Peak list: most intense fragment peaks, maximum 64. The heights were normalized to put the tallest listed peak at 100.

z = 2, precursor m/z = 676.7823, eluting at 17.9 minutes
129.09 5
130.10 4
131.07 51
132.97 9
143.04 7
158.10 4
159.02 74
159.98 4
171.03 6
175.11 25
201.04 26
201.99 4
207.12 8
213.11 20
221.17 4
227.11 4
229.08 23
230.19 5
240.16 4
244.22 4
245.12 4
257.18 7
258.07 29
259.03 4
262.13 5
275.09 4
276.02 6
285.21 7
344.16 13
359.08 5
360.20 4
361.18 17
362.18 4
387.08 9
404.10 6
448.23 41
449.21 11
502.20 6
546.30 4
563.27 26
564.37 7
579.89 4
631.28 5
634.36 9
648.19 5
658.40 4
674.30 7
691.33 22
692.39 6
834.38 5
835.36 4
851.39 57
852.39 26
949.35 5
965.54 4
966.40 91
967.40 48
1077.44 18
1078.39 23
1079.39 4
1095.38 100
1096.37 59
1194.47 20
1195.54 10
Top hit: SAVEDC(cam)QDSWR, near certain, 99%
Modified residues: carbamidomethylation on C6; Theoretical neutral mass: 1351.5463 Da; Explained intensity: 72%; Bonds covered: 9 of 10; Measured neutral mass: 1351.550 Da; Order not shown by the fragments: S1-A2
Peak labels: y1 = 175.11; y2 = 361.18; y3 = 448.23; y4 = 563.27; y5 = 691.33; y6 = 851.39; y7 = 966.40; y8 = 1095.38; y9 = 1194.47; b3 = 258.07; b4 = 387.08; b5 = 502.20; y1-NH3 = 158.10; y2-NH3 = 344.16; y4-NH3 = 546.30; y5-NH3 = 674.30; y6-NH3 = 834.38; y7-NH3 = 949.35; y8-H2O = 1077.44; y8-NH3 = 1078.39; b3-H2O = 240.16; a2 = 131.07; y2+i = 362.18; y3+i = 449.21; y4+i = 564.37; y5+i = 692.39; y6-NH3+i = 835.36; y6+i = 852.39; y7+i = 967.40; y8-NH3+i = 1079.39; y8+i = 1096.37; y9+i = 1195.54

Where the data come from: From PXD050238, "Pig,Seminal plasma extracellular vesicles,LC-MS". Sampled organism(s): Sus scrofa domesticus. Sample conditions: strain: Yorkshire; material: seminal plasma extracellular vesicles; extract: ultracentrifugation-isolated vesicles, urea lysis, FASP trypsin digest. Enzymatic digestion was performed using trypsin. Mass spectrometer Orbitrap Fusion, fragmentation HCD. Fragment masses are of low resolution, good to about 0.5 m/z.